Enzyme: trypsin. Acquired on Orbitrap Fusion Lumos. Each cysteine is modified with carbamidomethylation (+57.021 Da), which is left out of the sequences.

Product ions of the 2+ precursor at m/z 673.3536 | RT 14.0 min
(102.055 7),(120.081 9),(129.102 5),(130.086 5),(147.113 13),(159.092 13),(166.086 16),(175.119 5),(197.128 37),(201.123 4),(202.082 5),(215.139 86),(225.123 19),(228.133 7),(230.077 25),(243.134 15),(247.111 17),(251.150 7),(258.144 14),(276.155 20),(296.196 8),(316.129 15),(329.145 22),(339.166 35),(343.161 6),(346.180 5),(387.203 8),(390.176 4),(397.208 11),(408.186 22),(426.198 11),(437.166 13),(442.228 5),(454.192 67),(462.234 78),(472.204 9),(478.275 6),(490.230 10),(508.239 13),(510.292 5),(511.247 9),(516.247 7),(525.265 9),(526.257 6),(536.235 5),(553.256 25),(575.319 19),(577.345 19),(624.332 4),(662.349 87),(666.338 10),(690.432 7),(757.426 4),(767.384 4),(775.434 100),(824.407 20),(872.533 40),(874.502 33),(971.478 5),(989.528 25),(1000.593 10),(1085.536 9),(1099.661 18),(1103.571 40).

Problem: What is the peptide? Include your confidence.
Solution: ELNDVISIWEK, probability 0.99

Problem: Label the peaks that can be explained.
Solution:
a1	102.055
y1-H2O	129.102
y1-NH3	130.086
y1	147.113
immonium W	159.092
int. IS	201.123
int. ND-CO	202.082
a2	215.139
b2-H2O	225.123
int. LN	228.133
int. ND	230.077
b2	243.134
y2-H2O	258.144
y2	276.155
int. WE	316.129
int. NDV	329.145
b3-H2O	339.166
int. LND	343.161
int. SIW	387.203
int. LNDV	442.228
b4-H2O	454.192
y3	462.234
b4	472.204
int. SIWE	516.247
b5-H2O	553.256
y4	575.319
y5	662.349
b6-H2O	666.338
y6-H2O	757.426
y6	775.434
y7	874.502
y8	989.528
y9	1103.571

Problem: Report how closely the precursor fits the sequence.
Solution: Computed m/z 673.3535, giving +0.1 ppm error.

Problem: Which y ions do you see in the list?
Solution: y1, y2, y3, y4, y5, y6, y7, y8 and y9.

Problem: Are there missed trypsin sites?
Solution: None present.